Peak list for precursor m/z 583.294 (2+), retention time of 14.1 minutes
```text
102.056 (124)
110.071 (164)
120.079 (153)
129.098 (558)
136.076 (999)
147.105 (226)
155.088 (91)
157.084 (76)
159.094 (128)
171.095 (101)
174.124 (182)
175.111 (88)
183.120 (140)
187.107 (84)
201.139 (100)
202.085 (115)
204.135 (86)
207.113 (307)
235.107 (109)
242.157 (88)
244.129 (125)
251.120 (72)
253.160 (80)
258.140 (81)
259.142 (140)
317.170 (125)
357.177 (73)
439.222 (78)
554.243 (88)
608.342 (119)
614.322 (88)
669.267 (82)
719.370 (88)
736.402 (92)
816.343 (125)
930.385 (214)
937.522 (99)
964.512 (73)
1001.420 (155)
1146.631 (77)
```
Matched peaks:
y2 +GK 204.135
y5 +YQL 608.342
y6 +Q 736.402
y8 +DL 964.512
b2 +NS 202.085
y2-NH3 187.107
y6-NH3 719.370
int(DLQ) 357.177
Imm-Y 136.076
Candidate: NSDLQYQLGK, probability 90%
PTMs: none | Chemical formula: C50H80N14O18 | Calculated monoisotopic mass: 1164.5775 Da | Matched intensity: 29% | Bonds covered: 4 of 9 | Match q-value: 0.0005

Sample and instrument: Enzyme: trypsin.